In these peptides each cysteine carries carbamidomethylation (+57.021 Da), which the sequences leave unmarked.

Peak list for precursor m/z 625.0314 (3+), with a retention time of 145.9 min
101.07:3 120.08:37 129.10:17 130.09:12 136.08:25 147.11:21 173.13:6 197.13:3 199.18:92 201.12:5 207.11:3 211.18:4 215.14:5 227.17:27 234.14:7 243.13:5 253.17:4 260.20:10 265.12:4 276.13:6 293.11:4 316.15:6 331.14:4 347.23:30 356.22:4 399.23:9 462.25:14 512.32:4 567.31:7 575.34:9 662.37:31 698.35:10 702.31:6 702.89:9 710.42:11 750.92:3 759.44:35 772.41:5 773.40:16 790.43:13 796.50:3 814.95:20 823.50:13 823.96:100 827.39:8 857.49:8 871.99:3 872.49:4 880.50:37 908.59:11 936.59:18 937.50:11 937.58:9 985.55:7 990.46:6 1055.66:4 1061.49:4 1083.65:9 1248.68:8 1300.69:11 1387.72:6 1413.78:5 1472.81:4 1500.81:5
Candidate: LIELRPTLFQSLDSLK
Reliability: confident, 99%
Lower-ranked matches: nothing close
PTMs: none
Elemental formula: C86H145N21O25
Backbone bonds with an ion: 14 of 15
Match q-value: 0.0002
Neutral mass: 1872.072 Da
Order not shown by the fragments: P6-T7
Matched peaks: y1 at 147.11, y2 at 260.20, y3 at 347.23, y4 at 462.25, y5 at 575.34, y6 at 662.37, y7 at 790.43, y8 at 937.50, y11 at 1248.68, y12^2+ at 702.89, y13^2+ at 759.44, y14^2+ at 823.96, y15^2+ at 880.50, b2 at 227.17, b3 at 356.22, b7 at 823.50, b8 at 936.59, b9 at 1083.65, y1-H2O at 129.10, y1-NH3 at 130.09, y7-H2O at 772.41, y7-NH3 at 773.40, y10-H2O^2+ at 567.31, y13-NH3^2+ at 750.92, y14-H2O^2+ at 814.95, y15-NH3^2+ at 871.99, a2 at 199.18, a8 at 908.59, a9 at 1055.66, int(SL-CO) at 173.13, int(TL-H2O) at 197.13, int(SL) at 201.12, int(TL) at 215.14, int(IE) at 243.13, int(FQ) at 276.13, int(SLD) at 316.15, int(ELR) at 399.23, int(IELR) at 512.32, Q immonium at 101.07, F immonium at 120.08, y15-NH3^2+ isotope at 872.49
Likely interfering peptide: VACIEEIAYEMGYISK, 3+, precursor 625.97. Ions: y2 at 234.14, b3 at 331.14, y6 at 698.35, b6 at 702.31, y7 at 827.39, y8 at 990.46, y9 at 1061.49

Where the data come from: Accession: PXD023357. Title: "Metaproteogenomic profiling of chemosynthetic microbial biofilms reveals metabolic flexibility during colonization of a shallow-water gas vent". Experimental condition: organism: microbial mat metagenome (Epsilon- and Gammaproteobacteria); material: filamentous microbial biofilm; setting: shallow-water marine gas vent, about 3 m depth; extract: total protein, Laemmli buffer and urea, in-gel trypsin digest; method: label-free nanoLC-MS/MS, C18, Q Exactive HF, data-dependent acquisition. For digestion, trypsin was used.